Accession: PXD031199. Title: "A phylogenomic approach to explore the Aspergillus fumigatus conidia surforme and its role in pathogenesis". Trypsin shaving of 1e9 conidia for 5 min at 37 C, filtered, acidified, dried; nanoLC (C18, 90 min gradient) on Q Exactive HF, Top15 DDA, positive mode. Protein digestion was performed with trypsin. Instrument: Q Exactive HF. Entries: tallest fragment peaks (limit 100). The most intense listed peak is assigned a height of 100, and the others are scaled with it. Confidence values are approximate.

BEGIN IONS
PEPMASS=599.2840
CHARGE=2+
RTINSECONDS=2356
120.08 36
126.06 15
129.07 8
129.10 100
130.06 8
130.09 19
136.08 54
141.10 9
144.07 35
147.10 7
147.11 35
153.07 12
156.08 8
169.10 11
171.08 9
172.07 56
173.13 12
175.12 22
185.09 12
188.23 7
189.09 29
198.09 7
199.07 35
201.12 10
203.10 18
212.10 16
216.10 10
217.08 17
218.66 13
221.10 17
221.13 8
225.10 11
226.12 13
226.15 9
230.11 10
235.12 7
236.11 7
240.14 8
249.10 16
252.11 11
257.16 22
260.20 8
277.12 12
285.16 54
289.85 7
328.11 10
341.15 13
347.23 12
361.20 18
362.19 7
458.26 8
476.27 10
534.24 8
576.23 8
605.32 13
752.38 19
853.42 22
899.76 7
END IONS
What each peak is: [(147.11, "y1+"), (260.20, "y2+"), (347.23, "y3+"), (476.27, "y4+"), (605.32, "y5+"), (752.38, "y6+"), (853.42, "y7+"), (217.08, "b2+"), (129.10, "y1-H2O+"), (130.09, "y1-NH3+"), (458.26, "y4-H2O+"), (199.07, "b2-H2O+"), (328.11, "b3-NH3+"), (576.23, "b5-NH3+"), (189.09, "a2+"), (120.08, "imm. F")]
Peptide call: DTQTFEESIK [very high]
Modifications: none | Molecular formula: C51H80N12O21 | Monoisotopic mass: 1196.5561 Da | Bonds covered: 8 of 9 | Precursor neutral mass: 1196.553 Da